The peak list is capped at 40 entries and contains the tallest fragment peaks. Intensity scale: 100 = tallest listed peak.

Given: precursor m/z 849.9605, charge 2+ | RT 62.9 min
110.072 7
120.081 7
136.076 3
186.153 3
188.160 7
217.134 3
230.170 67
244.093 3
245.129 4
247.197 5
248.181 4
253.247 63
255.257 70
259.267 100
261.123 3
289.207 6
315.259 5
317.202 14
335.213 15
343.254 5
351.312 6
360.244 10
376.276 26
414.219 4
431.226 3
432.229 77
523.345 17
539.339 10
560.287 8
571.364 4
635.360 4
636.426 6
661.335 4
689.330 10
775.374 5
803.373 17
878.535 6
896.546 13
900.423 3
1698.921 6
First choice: (+229.16)-SDQENP(+15.99)FIFK(+229.16)
Est. probability: 0.60
Lower-ranked matches: nothing close
Labelled peaks: {"120.081": "immonium F", "230.170": "tag ion", "289.207": "a1", "317.202": "b1", "376.276": "y1", "414.219": "b2-H2O", "432.229": "b2", "523.345": "y2", "560.287": "b3", "636.426": "y3", "661.335": "a4", "689.330": "b4", "775.374": "a5", "803.373": "b5", "896.546": "y5"}

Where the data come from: The sample was sourced from Lathyrus oleraceus subsp. oleraceus. Digestion: trypsin. The data come from Q Exactive.